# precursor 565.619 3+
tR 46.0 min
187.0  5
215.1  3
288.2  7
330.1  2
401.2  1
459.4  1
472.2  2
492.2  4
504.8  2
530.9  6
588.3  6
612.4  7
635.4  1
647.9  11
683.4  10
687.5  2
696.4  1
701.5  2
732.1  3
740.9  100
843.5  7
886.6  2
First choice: not identified
Precursor neutral mass: 1693.835 Da

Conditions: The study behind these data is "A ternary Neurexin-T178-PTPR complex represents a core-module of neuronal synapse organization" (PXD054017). The study covers Mus musculus and Rattus norvegicus. Conditions of this sample: material: brain membrane fraction; genotype: HA-NLGN1 knock-in; treatment: affinity purification with anti-HA-NLGN1; method: Orbitrap Elite, CID top10. Protein digestion was performed with trypsin. MS2 resolution: low (0.5 m/z tolerance).